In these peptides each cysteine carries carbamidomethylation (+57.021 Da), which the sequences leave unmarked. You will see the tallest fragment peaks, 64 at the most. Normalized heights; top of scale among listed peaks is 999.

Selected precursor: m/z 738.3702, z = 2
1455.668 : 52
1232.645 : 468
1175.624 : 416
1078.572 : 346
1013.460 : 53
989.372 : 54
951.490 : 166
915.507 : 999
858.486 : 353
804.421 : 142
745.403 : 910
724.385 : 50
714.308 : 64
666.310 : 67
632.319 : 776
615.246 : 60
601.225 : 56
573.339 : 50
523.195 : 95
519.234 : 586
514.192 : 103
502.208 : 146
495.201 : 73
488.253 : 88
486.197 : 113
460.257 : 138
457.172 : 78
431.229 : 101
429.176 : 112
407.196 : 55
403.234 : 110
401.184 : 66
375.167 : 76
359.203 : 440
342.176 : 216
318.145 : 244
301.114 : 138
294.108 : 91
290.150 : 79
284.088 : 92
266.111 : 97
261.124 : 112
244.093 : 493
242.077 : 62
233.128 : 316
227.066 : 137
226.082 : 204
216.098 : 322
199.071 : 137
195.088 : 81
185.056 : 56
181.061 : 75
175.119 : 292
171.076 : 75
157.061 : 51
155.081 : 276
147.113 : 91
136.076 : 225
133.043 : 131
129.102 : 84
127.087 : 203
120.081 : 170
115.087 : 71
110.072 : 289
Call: NEGPYGLIICPSR
How sure: confident, 99%
Chemical formula: C64H102N18O20S
Theoretical neutral mass: 1474.7238 Da
Explained intensity: 74%
Cleavages seen: 10 of 12
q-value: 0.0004
Measured neutral mass: 1474.726 Da
Matched peaks:
mz,ion
175.119,y1 +R
359.203,y3 +PS
519.234,y4 +C
632.319,y5 +I
745.403,y6 +I
858.486,y7 +L
915.507,y8 +G
1078.572,y9 +Y
1175.624,y10 +P
1232.645,y11 +G
244.093,b2 +NE
301.114,b3 +G
342.176,y3-17
502.208,y4-17
226.082,b2-18
227.066,b2-17
284.088,b3-17
601.225,b6-17
714.308,b7-17
216.098,a2
127.087,int GP-28
155.081,int GP
233.128,int PY-28
261.124,int PY
318.145,int GPY
375.167,int GPYG
431.229,int PYGL
133.043,C(cam) immonium
136.076,Y immonium

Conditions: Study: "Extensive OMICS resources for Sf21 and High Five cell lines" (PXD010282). Species listed for the study: Spodoptera frugiperda and Trichoplusia ni. Recorded for this sample: strain: Sf21; material: cells; extract: tryptic peptides, high pH reversed-phase prefractionated; method: MaxQuant Andromeda peak list, HCD FTMS. Digestion enzyme: trypsin. These are deconvoluted peaks, so an ion of higher charge, the precursor included, can appear at its 1+ m/z.